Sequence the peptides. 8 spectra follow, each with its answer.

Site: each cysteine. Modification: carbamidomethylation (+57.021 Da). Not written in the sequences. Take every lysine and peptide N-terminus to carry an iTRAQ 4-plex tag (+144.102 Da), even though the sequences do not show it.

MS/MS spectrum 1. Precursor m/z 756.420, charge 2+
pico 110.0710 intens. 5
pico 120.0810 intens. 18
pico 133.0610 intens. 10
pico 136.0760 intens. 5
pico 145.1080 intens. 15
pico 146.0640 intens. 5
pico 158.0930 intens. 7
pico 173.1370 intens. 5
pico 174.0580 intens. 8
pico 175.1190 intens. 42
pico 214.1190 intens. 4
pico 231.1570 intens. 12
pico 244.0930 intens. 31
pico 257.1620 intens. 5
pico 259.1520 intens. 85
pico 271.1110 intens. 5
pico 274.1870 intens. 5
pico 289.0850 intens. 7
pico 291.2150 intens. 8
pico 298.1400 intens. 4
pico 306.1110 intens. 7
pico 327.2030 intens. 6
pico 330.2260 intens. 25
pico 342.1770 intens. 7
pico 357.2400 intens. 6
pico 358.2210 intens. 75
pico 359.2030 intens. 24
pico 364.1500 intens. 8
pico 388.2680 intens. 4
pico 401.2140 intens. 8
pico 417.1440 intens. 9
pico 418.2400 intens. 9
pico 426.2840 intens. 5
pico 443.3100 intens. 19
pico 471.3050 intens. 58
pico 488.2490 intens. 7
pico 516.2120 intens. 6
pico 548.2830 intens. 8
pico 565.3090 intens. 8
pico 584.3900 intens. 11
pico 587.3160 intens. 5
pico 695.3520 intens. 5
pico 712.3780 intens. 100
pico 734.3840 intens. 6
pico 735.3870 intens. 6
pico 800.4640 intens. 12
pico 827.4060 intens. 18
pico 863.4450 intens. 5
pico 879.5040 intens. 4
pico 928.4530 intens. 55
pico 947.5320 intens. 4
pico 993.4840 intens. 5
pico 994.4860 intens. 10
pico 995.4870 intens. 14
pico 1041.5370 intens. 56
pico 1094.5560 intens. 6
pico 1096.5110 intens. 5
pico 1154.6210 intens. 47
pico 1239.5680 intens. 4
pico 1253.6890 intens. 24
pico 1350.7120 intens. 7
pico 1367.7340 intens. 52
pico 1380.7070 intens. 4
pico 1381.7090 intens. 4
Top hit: NVLITDFFGSVR [confident]
Explained intensity: 70%; Cleavages seen: 10 of 11
Annotation:
y1	175.1190
y2	274.1870
y4	418.2400
y5	565.3090
y6	712.3780
y7	827.4060
y8	928.4530
y9	1041.5370
y10	1154.6210
y11	1253.6890
b1	259.1520
b2	358.2210
b3	471.3050
b4	584.3900
b6	800.4640
b7	947.5320
y1-NH3	158.0930
y2-NH3	257.1620
y4-NH3	401.2140
y5-NH3	548.2830
y6-NH3	695.3520
a1	231.1570
a2	330.2260
a3	443.3100
internal-TDF	364.1500
F immonium	120.0810
intact tag	145.1080

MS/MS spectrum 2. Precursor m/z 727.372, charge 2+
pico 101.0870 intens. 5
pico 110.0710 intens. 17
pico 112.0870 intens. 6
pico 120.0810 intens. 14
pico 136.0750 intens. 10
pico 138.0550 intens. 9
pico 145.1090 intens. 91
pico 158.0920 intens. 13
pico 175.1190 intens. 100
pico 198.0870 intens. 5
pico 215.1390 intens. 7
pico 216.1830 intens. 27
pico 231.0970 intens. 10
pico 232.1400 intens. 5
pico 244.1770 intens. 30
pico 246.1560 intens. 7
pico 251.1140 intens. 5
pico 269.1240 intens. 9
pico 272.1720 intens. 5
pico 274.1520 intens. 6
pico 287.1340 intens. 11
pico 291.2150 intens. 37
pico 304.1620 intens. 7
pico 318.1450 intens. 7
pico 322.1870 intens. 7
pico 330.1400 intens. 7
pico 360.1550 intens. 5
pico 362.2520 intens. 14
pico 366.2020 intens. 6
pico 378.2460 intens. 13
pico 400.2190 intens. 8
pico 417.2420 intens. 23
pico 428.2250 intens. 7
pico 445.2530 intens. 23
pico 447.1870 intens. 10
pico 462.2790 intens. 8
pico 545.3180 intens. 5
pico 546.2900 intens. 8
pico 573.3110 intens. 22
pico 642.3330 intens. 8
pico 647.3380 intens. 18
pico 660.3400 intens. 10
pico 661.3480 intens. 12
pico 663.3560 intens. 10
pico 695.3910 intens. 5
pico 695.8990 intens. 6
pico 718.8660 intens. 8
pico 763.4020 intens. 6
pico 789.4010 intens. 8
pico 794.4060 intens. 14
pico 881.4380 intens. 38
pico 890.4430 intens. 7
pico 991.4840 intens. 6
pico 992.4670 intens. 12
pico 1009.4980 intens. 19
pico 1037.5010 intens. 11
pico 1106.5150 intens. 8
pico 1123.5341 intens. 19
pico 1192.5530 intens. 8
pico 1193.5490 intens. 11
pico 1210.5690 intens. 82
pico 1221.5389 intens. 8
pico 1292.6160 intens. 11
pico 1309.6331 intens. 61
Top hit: VSNQSFTEIER [confident]
Explained intensity: 69%; Cleavages seen: 10 of 10
Annotation:
y1	175.1190
y2	304.1620
y3	417.2420
y4	546.2900
y5	647.3380
y6	794.4060
y7	881.4380
y8	1009.4980
y9	1123.5341
y10	1210.5690
b1	244.1770
b3	445.2530
b4	573.3110
b5	660.3400
b8	1037.5010
y1-NH3	158.0920
y2-NH3	287.1340
y3-NH3	400.2190
y8-H2O	991.4840
y8-NH3	992.4670
y9-NH3	1106.5150
y10-H2O	1192.5530
y10-NH3	1193.5490
b3-NH3	428.2250
b5-H2O	642.3330
b6-H2O	789.4010
b7-H2O	890.4430
a1	216.1830
a4	545.3180
prec-NH3++	718.8660
internal-TE	231.0970
internal-SNQ	330.1400
R-NH3 immonium	112.0870
F immonium	120.0810
intact tag	145.1090

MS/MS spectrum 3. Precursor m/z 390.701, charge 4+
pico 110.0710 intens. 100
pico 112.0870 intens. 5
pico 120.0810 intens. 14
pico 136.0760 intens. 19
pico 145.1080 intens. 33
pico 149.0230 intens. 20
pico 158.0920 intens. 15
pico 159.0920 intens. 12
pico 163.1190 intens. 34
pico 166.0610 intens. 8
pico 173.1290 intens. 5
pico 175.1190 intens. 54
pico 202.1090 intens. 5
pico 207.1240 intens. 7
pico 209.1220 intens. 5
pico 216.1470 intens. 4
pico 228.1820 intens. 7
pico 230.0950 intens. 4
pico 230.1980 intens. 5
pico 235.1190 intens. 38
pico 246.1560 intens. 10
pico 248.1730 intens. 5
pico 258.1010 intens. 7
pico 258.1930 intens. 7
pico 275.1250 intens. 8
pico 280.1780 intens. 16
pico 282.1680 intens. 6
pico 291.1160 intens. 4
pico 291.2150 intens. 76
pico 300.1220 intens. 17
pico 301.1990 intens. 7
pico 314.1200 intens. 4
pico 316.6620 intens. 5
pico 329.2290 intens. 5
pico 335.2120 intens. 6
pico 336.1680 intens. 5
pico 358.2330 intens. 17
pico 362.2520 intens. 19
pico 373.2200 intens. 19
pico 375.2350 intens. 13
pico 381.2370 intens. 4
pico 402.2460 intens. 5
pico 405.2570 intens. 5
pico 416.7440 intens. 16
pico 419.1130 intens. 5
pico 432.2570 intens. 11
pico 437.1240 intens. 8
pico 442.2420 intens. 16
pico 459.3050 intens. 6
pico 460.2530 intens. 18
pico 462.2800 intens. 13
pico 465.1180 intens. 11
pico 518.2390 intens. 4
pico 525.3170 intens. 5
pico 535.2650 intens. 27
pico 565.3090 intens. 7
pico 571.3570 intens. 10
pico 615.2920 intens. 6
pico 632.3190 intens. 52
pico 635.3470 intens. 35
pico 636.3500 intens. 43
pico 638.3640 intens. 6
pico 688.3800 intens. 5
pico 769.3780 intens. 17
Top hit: LDSPPHHPCSIR [confident]
Explained intensity: 51%; Cleavages seen: 8 of 11
Annotation:
y1	175.1190
y3	375.2350
y4	535.2650
y5	632.3190
y5++	316.6620
y6	769.3780
b1	258.1930
b2	373.2200
b3	460.2530
y1-NH3	158.0920
y4-NH3	518.2390
y5-NH3	615.2920
b3-H2O	442.2420
b5-H2O	636.3500
a1	230.1980
a3	432.2570
internal-PH-CO	207.1240
internal-PH	235.1190
internal-HH	275.1250
H immonium	110.0710
R-NH3 immonium	112.0870
intact tag	145.1080

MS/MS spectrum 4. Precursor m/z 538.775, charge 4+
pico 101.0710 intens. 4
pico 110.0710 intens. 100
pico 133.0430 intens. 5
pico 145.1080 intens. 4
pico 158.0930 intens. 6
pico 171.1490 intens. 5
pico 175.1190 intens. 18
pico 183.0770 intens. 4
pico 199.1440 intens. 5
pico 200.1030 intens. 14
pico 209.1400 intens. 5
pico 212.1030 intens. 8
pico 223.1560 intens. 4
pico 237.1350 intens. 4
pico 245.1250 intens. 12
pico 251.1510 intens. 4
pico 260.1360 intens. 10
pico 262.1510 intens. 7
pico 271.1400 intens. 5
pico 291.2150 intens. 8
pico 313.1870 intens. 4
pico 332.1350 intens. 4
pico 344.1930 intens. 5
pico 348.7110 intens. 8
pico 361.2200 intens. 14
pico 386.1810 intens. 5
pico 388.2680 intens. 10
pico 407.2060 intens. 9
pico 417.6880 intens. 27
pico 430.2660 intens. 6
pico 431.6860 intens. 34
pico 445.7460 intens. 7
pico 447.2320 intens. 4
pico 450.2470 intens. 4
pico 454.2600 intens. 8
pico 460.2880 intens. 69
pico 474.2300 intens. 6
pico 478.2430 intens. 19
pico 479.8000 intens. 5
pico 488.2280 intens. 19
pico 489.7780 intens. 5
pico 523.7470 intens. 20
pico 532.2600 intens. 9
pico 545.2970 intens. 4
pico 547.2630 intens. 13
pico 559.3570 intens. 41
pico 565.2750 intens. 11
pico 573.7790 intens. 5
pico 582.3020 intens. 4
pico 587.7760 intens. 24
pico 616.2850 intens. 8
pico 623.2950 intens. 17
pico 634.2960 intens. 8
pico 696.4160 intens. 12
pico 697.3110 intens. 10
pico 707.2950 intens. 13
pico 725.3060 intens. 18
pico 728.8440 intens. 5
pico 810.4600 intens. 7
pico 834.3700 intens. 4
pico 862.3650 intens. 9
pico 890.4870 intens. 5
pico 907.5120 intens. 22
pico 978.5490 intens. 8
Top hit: DFASCHLAQAPNHVVVSR [confident]
Explained intensity: 85%; Cleavages seen: 17 of 17
Annotation:
y1	175.1190
y2	262.1510
y3	361.2200
y4	460.2880
y5	559.3570
y6	696.4160
y6++	348.7110
y7	810.4600
y8	907.5120
y8++	454.2600
y9	978.5490
y9++	489.7780
b1	260.1360
b2	407.2060
b3	478.2430
b4	565.2750
b5	725.3060
b6	862.3650
b6++	431.6860
b7++	488.2280
b8++	523.7470
b9++	587.7760
b10++	623.2950
b12++	728.8440
y1-NH3	158.0930
y2-NH3	245.1250
y3-NH3	344.1930
y8-NH3	890.4870
y8-NH3++	445.7460
y10-NH3++	545.2970
b4-H2O	547.2630
b5-H2O	707.2950
a3	450.2470
a5	697.3110
a6	834.3700
internal-VV-CO	171.1490
internal-VV	199.1440
internal-AQ	200.1030
internal-HV-CO	209.1400
internal-PN	212.1030
internal-HL-CO	223.1560
internal-HV	237.1350
internal-HL	251.1510
internal-AQA	271.1400
internal-LAQ	313.1870
Q immonium	101.0710
H immonium	110.0710
C(cam) immonium	133.0430
intact tag	145.1080

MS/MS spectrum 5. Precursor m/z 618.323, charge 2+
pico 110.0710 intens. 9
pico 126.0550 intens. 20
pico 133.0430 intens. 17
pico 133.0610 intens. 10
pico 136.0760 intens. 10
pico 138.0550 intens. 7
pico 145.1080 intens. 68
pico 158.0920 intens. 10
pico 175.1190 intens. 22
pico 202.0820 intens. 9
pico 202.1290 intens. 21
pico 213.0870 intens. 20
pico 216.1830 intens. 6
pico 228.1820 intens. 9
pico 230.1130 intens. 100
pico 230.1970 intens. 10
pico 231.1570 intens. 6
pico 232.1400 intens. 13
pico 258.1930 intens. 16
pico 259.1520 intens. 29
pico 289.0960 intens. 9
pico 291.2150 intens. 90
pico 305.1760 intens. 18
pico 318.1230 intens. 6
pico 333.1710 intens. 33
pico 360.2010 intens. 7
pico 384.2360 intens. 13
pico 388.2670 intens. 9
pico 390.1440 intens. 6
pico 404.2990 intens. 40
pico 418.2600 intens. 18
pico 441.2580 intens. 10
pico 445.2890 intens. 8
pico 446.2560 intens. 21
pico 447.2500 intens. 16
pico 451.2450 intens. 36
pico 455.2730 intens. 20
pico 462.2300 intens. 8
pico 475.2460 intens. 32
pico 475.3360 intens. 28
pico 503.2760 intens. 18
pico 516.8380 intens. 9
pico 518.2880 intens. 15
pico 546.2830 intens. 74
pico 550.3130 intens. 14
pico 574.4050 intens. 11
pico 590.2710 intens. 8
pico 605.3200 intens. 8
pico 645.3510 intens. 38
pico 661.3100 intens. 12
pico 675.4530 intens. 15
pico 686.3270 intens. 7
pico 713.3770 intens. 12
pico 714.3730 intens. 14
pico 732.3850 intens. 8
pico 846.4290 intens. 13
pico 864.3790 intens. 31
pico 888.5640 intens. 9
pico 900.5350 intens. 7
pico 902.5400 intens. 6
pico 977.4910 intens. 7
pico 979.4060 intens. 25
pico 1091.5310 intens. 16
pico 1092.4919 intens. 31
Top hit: NTYYVCK [fairly confident]
Explained intensity: 24%; Cleavages seen: 6 of 6
Annotation:
y1	291.2150
y2	451.2450
y3	550.3130
y4	713.3770
y6	977.4910
b1	259.1520
b2	360.2010
b4	686.3270
a1	231.1570
C(cam) immonium	133.0430
Y immonium	136.0760
intact tag	145.1080

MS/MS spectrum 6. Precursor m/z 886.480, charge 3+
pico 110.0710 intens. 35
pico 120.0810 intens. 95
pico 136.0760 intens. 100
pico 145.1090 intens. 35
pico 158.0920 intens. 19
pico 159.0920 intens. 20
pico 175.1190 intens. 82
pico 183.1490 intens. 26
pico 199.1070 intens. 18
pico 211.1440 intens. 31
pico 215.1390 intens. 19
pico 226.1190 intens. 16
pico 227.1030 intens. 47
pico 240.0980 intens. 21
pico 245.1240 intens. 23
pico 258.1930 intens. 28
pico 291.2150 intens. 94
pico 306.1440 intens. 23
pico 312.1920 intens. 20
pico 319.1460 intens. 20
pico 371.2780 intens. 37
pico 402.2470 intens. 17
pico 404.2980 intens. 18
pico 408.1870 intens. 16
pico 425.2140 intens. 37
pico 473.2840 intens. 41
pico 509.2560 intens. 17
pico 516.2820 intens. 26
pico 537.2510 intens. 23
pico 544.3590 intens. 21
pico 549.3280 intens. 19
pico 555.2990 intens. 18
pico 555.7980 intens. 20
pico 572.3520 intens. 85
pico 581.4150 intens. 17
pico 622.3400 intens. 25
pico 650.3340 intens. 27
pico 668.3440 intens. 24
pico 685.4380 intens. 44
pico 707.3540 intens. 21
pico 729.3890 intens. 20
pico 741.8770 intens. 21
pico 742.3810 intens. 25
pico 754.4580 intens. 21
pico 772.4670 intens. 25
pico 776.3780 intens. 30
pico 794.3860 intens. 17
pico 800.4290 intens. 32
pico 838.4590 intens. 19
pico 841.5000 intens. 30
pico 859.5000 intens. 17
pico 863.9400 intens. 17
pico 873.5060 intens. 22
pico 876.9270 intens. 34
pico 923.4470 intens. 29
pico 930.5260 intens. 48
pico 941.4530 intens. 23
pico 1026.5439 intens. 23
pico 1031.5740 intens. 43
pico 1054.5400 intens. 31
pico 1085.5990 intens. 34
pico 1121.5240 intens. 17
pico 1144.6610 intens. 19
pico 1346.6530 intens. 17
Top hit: TIGGVISSPELAEDLTGTEILLER [fairly confident]
Explained intensity: 29%; Cleavages seen: 11 of 23
Annotation:
y1	175.1190
y7	873.5060
y8	930.5260
y9	1031.5740
y10	1144.6610
b4	473.2840
b5	572.3520
b6	685.4380
b7	772.4670
b8	859.5000
b10	1085.5990
y1-NH3	158.0920
b7-H2O	754.4580
a5	544.3590
intact tag	145.1090

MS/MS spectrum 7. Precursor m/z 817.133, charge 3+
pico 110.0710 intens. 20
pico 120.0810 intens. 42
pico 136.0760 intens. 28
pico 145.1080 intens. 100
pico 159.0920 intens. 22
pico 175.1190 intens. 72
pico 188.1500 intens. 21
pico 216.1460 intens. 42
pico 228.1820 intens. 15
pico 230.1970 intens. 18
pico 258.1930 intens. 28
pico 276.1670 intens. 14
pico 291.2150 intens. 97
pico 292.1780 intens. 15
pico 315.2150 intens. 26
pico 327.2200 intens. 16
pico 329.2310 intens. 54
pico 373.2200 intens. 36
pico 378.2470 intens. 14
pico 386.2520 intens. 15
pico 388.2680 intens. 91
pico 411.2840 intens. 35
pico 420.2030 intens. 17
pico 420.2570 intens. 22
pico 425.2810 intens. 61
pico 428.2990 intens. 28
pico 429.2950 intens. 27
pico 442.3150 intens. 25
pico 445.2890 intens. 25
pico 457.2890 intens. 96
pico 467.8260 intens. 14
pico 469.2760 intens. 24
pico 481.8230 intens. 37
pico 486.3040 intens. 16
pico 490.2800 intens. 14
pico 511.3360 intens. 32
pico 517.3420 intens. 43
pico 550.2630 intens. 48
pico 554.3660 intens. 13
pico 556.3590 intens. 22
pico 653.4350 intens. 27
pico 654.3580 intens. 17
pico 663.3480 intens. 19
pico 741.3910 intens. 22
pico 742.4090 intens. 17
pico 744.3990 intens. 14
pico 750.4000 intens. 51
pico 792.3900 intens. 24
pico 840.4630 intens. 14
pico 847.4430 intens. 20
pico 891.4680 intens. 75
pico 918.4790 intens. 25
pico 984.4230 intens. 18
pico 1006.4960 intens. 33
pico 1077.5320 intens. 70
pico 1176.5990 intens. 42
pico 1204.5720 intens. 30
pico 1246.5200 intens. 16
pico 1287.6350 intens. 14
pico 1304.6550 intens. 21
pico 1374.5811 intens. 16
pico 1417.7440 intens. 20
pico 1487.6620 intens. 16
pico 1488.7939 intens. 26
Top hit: HKVPVIALVGNDAGWTQISR [fairly confident]
Explained intensity: 24%; Cleavages seen: 9 of 19
Annotation:
y1	175.1190
y7	847.4430
y8	918.4790
y11	1204.5720
b2	554.3660
b3	653.4350
b3++	327.2200
b5++	425.2810
b6++	481.8230
b7++	517.3420
H immonium	110.0710
W immonium	159.0920
intact tag	145.1080

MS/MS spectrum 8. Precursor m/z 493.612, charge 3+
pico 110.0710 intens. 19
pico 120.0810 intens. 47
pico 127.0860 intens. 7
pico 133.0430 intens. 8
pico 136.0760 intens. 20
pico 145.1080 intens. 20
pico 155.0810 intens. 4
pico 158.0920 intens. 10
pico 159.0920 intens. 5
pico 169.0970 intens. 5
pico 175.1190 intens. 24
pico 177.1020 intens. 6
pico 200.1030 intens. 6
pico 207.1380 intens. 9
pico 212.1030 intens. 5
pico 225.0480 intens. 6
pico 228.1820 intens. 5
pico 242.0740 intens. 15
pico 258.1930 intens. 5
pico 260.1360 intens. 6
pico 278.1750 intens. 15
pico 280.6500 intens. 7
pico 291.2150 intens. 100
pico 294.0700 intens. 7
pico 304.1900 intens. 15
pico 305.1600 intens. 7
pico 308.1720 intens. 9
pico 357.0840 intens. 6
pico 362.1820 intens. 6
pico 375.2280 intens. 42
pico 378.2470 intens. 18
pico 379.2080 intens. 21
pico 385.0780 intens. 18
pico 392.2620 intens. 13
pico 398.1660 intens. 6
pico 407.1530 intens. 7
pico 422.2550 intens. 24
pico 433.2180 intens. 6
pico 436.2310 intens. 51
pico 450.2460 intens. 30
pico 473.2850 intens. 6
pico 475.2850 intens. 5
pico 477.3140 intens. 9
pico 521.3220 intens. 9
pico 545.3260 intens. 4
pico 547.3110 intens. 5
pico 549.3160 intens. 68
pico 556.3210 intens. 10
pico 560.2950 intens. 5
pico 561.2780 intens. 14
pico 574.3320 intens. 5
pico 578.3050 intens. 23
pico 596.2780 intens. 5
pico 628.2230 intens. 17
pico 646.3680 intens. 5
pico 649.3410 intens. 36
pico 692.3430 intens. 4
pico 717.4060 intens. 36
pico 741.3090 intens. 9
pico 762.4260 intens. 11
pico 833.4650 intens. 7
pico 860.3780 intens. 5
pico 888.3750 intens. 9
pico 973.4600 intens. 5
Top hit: YQIPALAQAGFR [confident]
Explained intensity: 49%; Cleavages seen: 10 of 11
Annotation:
y1	175.1190
y3	379.2080
y4	450.2460
y5	578.3050
y6	649.3410
y7	762.4260
y8	833.4650
b1	308.1720
b2	436.2310
b3	549.3160
b4	646.3680
b5	717.4060
y1-NH3	158.0920
y2-NH3	305.1600
y3-NH3	362.1820
y4-NH3	433.2180
y5-NH3	561.2780
a3	521.3220
internal-PA	169.0970
internal-AQ	200.1030
F immonium	120.0810
Y immonium	136.0760
intact tag	145.1080

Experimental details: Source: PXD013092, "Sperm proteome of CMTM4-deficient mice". Source species: Mus musculus. Recorded for this sample: material: sperm; itraq mix: Cmtm4 knockout and wild type. Digestion protease: trypsin. Recorded on Q Exactive.